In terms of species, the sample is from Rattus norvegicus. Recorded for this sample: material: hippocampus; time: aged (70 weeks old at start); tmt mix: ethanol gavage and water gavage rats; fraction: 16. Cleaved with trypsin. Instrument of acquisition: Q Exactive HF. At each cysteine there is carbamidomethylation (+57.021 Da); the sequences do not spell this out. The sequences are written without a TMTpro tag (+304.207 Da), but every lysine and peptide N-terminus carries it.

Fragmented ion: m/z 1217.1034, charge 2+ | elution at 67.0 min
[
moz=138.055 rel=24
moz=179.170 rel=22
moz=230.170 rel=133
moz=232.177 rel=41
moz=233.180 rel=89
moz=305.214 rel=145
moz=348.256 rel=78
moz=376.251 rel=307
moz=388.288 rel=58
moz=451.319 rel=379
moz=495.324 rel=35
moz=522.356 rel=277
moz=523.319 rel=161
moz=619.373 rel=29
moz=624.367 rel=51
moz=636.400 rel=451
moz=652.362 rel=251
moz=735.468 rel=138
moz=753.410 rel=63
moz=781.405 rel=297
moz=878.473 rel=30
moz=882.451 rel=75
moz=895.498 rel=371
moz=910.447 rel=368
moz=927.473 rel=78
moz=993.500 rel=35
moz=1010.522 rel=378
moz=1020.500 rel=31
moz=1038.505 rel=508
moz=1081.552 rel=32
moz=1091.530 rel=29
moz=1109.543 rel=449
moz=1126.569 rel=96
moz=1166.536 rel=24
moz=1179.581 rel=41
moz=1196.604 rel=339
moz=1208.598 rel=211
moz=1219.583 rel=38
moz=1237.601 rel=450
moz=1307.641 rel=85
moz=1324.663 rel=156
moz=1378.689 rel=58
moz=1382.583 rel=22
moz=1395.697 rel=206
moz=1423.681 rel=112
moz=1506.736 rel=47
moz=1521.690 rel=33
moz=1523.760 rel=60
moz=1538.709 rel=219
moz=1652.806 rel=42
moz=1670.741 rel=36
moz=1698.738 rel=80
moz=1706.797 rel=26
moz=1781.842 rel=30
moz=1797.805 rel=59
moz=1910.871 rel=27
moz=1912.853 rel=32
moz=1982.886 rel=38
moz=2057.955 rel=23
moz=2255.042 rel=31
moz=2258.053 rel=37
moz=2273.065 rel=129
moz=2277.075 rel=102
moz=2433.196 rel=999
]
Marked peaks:
- whole tag, 305.214
- a1, 348.256
- b1, 376.251
- y1, 451.319
- a2, 495.324
- y2, 522.356
- b2, 523.319
- y3-17, 619.373
- a3, 624.367
- y3, 636.400
- b3, 652.362
- y4, 735.468
- a4, 753.410
- b4, 781.405
- y5-17, 878.473
- a5, 882.451
- y5, 895.498
- b5, 910.447
- y6-17, 993.500
- y6, 1010.522
- b6-18, 1020.500
- b6, 1038.505
- a7, 1081.552
- b7-18, 1091.530
- b7, 1109.543
- y7-17, 1179.581
- y7, 1196.604
- precursor-17^2, 1208.598
- b8-18, 1219.583
- b8, 1237.601
- y8-17, 1307.641
- y8, 1324.663
- y9, 1395.697
- b9, 1423.681
- y10-17, 1506.736
- b10-17, 1521.690
- y10, 1523.760
- b10, 1538.709
- y11, 1652.806
- a11, 1670.741
- b11, 1698.738
- y12, 1781.842
- b12, 1797.805
- y13, 1910.871
- b14, 1982.886
- y14, 2057.955
- precursor, 2433.196
Leading candidate: AFEEEQAQWDCVNAK 99%
Molecular formula: C94[13C]14H163N23[15N]4O34S | Monoisotopic mass: 2432.1928 Da | Error: -0.2 ppm | Share of listed intensity explained: 89% | Backbone bonds with an ion: 14 of 14 | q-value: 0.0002 | Source protein: Copine-7 (Cpne7, H1UBN0) | Position in protein: 253-267 | Observed mass: 2432.192 Da